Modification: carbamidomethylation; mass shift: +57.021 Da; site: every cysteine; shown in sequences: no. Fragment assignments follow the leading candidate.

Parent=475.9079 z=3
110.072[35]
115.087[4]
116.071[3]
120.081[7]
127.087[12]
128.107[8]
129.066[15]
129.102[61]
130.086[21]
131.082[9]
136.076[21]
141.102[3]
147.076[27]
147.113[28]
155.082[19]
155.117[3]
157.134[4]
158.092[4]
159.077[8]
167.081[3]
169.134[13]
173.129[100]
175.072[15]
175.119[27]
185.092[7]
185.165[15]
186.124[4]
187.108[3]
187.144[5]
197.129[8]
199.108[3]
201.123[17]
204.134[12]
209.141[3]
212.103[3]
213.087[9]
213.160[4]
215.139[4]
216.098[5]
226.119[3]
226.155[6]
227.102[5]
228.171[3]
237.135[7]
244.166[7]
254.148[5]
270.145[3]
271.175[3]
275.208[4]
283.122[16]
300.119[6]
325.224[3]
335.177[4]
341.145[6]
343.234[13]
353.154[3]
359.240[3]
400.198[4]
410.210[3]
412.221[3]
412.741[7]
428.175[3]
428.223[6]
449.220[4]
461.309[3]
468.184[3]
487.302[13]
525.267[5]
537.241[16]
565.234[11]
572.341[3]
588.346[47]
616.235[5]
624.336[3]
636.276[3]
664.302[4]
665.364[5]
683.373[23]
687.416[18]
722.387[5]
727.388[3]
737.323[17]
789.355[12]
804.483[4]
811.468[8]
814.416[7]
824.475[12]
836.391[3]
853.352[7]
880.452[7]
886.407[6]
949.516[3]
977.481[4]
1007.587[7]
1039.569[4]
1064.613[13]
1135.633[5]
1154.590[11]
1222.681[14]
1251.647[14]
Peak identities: {"175.119": "y1 +R", "359.240": "y3 +AL", "487.302": "y5 +GA", "588.346": "y6 +T", "687.416": "y7 +V", "824.475": "y8 +H", "412.741": "y8 2+", "1039.569": "y10 +SQ", "1154.590": "y11 +D", "1251.647": "y12 +P", "175.072": "b2 +SS", "158.092": "y1-NH3", "271.175": "y2-NH3", "147.076": "a2", "300.119": "int. SPD", "428.175": "int. PDSQ", "468.184": "int. DSQH", "565.234": "int. PDSQH", "664.302": "int. PDSQHV", "110.072": "imm(H)"}
Proposed peptides: {"SSPDSQHVTGAALR": 0.99}
Calculated mass: 1424.7008 Da | Intensity explained: 26% | Species: Spodoptera frugiperda

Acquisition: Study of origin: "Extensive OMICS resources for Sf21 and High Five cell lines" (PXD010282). The study's record names Spodoptera frugiperda and Trichoplusia ni. Experimental condition: strain: Sf21; material: cells; extract: tryptic peptides, high pH reversed-phase prefractionated; method: MaxQuant Andromeda peak list, HCD FTMS. Proteins were proteolysed with trypsin. Note that fragments of known charge are reported as if singly charged.